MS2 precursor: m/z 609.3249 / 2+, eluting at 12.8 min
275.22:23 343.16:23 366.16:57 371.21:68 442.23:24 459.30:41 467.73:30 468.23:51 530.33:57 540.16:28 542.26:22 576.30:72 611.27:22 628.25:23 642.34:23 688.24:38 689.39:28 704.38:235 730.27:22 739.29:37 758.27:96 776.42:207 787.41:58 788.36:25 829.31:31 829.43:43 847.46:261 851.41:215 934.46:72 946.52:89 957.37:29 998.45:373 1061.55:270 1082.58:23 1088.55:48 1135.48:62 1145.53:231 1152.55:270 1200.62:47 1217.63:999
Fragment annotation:
- 576.30: y5
- 689.39: y6 +L
- 776.42: y7 +S
- 847.46: y8 +A
- 946.52: y9 +V
- 1061.55: y10 +D
- 442.23: b5
- 642.34: b7 +SL
- 1217.63: p
Putative IDs:
1. GVDVASLN[Deamidated]ADKK: 40%

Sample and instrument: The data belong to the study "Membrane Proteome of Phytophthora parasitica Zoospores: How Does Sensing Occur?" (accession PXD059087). Species: Phytophthora nicotianae. Sample details: material: zoospore flagella membrane fraction; time: zoospore stage; medium: V8 liquid medium, then 2% water agar for 7 days, zoospores released in water; extract: membrane-enriched (Mem-PER), SDS-PAGE gel band in-gel tryptic digest. The digesting enzyme was trypsin. Run on timsTOF Pro.